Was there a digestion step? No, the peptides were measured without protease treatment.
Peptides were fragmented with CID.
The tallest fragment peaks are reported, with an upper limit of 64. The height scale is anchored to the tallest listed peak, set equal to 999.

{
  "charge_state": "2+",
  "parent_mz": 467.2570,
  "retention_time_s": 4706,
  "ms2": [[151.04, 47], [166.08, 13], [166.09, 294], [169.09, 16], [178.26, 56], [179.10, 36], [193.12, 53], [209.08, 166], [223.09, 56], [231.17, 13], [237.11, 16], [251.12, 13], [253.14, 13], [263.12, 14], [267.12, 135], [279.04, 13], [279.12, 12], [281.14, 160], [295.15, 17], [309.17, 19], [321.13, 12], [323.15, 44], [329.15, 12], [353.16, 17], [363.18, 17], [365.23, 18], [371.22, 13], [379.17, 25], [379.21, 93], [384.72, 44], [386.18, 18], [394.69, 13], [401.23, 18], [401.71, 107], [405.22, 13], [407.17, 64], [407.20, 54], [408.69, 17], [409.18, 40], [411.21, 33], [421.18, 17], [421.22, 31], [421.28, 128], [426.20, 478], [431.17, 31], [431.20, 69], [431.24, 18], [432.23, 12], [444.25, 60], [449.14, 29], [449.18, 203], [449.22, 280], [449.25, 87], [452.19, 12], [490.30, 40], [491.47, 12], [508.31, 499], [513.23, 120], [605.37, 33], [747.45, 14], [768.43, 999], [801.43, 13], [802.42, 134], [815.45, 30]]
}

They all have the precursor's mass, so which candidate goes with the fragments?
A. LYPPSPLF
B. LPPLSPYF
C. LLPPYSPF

The answer is B. How many b and y ions match? 2 for A, 8 for B and 4 for C.

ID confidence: 0.95
Fragment matches: y1+ at 166.09 | y2+ at 329.15 | b4+ at 421.28 | y3+ at 426.20 | b5-H2O+ at 490.30 | b5+ at 508.31 | y4+ at 513.23 | b6+ at 605.37 | b7+ at 768.43 | y7-H2O+ at 802.42